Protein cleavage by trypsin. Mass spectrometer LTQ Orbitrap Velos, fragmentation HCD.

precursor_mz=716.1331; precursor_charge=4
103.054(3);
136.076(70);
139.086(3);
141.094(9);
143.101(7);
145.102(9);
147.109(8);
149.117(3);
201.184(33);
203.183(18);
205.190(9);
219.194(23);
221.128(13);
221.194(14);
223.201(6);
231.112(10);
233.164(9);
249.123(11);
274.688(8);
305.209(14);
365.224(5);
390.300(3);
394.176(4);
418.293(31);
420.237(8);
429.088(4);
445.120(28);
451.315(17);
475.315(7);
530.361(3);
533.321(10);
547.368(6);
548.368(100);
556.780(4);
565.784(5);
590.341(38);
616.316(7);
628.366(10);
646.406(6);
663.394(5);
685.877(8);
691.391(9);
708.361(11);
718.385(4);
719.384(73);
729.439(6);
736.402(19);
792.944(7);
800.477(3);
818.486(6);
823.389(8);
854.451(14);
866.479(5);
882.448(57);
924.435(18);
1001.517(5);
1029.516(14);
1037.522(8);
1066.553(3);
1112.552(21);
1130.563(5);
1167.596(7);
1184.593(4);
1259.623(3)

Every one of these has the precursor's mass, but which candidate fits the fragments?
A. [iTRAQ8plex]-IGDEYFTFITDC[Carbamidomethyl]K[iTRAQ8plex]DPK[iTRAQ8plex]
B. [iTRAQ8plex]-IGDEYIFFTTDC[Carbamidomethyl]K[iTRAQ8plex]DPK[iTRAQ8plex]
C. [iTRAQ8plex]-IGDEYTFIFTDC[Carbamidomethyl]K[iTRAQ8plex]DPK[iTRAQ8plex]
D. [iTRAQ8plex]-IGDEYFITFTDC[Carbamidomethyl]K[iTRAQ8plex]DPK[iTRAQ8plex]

Choice A ([iTRAQ8plex]-IGDEYFTFITDC[Carbamidomethyl]K[iTRAQ8plex]DPK[iTRAQ8plex]). The b and y ions that match come to 16 for A, 12 for B, 14 for C and 13 for D.

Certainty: very high
Peaks accounted for:
  136.076 immonium Y
  221.128 int FT-CO
  231.112 int FT-H2O
  249.123 int FT
  274.688 y2^2
  305.209 whole tag
  390.300 a1
  418.293 b1
  451.315 y1
  475.315 b2
  530.361 y2-H2O
  548.368 y2
  590.341 b3
  628.366 y5^2
  663.394 y3
  685.877 y6^2
  691.391 a4
  708.361 int DC[Carbamidomethyl]K[iTRAQ8plex]
  719.384 b4
  736.402 y7^2
  792.944 y8^2
  823.389 int DC[Carbamidomethyl]K[iTRAQ8plex]D
  854.451 a5
  866.479 y9^2
  882.448 b5
  1001.517 a6
  1029.516 b6
  1112.552 b7-H2O
  1130.563 b7
  1259.623 b8-H2O